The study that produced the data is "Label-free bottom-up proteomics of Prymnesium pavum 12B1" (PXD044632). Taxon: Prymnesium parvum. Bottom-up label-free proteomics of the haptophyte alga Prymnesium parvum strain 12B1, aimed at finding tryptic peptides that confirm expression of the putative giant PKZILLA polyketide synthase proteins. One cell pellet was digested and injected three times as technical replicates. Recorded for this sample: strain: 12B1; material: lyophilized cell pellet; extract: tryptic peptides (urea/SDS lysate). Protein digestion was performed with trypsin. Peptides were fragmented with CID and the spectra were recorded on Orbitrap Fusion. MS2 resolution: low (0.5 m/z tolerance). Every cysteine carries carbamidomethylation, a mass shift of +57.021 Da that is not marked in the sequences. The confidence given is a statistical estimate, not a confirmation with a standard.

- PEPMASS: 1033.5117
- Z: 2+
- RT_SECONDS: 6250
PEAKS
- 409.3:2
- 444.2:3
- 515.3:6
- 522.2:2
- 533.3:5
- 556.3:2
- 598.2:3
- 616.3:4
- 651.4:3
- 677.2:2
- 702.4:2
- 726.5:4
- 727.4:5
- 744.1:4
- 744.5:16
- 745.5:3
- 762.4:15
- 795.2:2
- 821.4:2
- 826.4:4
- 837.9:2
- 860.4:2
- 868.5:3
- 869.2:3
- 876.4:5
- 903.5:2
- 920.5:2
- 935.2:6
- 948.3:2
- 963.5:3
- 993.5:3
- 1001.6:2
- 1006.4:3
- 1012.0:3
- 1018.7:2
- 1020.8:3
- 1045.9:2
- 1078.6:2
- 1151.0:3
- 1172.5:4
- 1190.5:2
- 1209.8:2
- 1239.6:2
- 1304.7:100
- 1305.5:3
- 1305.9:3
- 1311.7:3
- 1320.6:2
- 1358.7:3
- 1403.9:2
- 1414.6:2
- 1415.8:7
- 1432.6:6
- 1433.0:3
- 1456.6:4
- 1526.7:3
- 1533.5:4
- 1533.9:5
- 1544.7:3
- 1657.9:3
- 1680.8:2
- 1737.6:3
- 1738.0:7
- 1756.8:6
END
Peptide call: ASAVGFTQPEDSPAWLVYK
Probability: 0.99
Precursor error: -3.3 ppm | Bond coverage: 12 of 18 | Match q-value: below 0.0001 | Protein match: Altered inheritance of mitochondria protein 24, mitochondrial (AB1Y20_005680, A0AB34J4T9) | Location: 176-194 | Protein's organism: Prymnesium parvum | Observed mass: 2065.009 Da | Stretches of unproven order: A1-V4, P9-E10, P13-A14, Y18-K19
Identified fragments: y3 409.3; y4 522.2; y7 876.4; y8 963.5; y9 1078.6; y11 1304.7; y12 1432.6; y13 1533.9; y14 1680.8; y15 1738.0; b6 533.3; b8 762.4; b14 1358.7; b15 1544.7; b16 1657.9; b17 1756.8; y12-H2O 1414.6; b6-H2O 515.3; b7-H2O 616.3; b8-H2O 744.5; b12-H2O 1172.5; b15-H2O 1526.7; y11 M+1 1305.5